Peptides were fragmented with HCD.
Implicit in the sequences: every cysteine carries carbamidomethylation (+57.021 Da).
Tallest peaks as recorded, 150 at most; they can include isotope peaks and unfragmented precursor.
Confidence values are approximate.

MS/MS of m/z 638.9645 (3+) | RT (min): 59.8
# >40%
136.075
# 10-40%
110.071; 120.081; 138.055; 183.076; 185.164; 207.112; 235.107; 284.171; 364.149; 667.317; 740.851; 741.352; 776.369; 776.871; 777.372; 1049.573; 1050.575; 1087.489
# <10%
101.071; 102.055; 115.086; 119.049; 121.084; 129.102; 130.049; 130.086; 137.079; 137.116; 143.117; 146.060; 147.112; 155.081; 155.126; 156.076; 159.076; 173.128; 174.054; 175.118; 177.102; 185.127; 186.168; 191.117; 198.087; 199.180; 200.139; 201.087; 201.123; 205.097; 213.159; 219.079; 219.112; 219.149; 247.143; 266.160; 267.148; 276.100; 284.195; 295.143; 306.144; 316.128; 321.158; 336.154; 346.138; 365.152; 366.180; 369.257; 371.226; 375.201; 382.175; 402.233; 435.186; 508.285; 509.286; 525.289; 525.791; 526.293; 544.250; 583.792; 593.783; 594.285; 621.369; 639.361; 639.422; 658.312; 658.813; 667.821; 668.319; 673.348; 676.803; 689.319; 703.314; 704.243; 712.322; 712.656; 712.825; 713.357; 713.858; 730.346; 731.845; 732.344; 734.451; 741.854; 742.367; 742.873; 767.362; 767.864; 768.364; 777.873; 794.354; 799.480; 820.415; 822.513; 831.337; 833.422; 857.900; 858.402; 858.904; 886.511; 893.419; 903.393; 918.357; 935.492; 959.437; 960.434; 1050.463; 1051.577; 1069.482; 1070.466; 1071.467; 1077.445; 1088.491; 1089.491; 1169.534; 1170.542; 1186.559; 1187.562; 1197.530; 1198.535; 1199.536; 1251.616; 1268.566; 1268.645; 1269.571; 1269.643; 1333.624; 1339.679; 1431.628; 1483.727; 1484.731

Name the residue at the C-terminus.
Residue: lysine (K).

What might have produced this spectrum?
[+42.0106]-SAYAFFVQTCREEHK - 99%

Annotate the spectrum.
101.07 = imm(Q), 102.06 = a1, 110.07 = imm(H), 120.08 = imm(F), 121.08 = imm(F) 13C, 129.10 = y1-H2O, 130.05 = b1, 130.09 = y1-NH3, 136.08 = imm(Y), 137.08 = imm(Y) 13C, 147.11 = y1, 183.08 = b2-H2O, 191.12 = internal AF-CO, 201.09 = b2, 207.11 = y3²⁺, 219.11 = internal AF, 219.15 = internal FV-CO, 235.11 = internal AY, 247.14 = internal FV, 266.16 = y2-H2O, 267.15 = internal FF-CO, 284.17 = y2, 295.14 = internal FF, 306.14 = internal AYA, 336.15 = a3, 346.14 = b3-H2O, 364.15 = b3, 365.15 = b3 13C, 366.18 = internal AFF, 375.20 = internal FVQ, 382.18 = internal YAF, 435.19 = b4, 544.25 = y8²⁺, 593.78 = y9²⁺, 594.29 = y9²⁺ 13C, 658.31 = y10-H2O²⁺, 667.32 = y10²⁺, 667.82 = y10²⁺ 13C, 668.32 = y10²⁺ 13C2, 731.85 = y11-H2O²⁺, 732.34 = y11-H2O²⁺ 13C, 740.85 = y11²⁺, 741.35 = y11²⁺ 13C, 741.85 = y11²⁺ 13C2, 767.36 = y12-H2O²⁺, 767.86 = y12-H2O²⁺ 13C, 768.36 = y12-H2O²⁺ 13C2, 776.37 = y12²⁺, 776.87 = y12²⁺ 13C, 777.37 = y12²⁺ 13C2, 777.87 = y12²⁺ 13C3, 857.90 = y13²⁺, 858.40 = y13²⁺ 13C, 858.90 = y13²⁺ 13C2, 893.42 = y14²⁺, 959.44 = y7, 960.43 = y7 13C, 1069.48 = y8-H2O, 1070.47 = y8-NH3, 1071.47 = y8-NH3 13C, 1087.49 = y8, 1088.49 = y8 13C, 1089.49 = y8 13C2, 1169.53 = y9-NH3, 1170.54 = y9-NH3 13C, 1186.56 = y9, 1187.56 = y9 13C, 1333.62 = y10